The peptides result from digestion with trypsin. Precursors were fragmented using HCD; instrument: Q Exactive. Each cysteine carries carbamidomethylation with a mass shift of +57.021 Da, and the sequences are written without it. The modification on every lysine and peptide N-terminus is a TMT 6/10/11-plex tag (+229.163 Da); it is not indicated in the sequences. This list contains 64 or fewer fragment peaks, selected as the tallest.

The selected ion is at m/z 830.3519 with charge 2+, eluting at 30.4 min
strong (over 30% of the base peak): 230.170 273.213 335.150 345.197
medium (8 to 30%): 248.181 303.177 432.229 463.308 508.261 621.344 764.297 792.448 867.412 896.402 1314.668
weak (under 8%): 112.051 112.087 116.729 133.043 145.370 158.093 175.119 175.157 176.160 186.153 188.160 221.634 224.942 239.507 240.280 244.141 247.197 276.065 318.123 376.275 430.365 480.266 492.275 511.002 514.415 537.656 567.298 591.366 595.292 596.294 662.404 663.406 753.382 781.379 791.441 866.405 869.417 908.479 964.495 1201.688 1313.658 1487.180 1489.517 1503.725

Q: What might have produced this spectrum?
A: DYLCDGQEDCR (prob. 99%)

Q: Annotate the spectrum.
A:
ion	m/z
immonium R-NH3	112.087
immonium C(cam)	133.043
y1-NH3+	158.093
y1+	175.119
intact tag	230.170
internal CD	276.065
y2-NH3+	318.123
y2+	335.150
b1+	345.197
a2+	480.266
b2+	508.261
b3+	621.344
a4+	753.382
y6+	764.297
b4+	781.379
b5+	896.402

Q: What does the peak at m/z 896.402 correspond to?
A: You are looking at b5+ at m/z 896.402, which corresponds to the first 5 residues (DYLCD), charge 1+.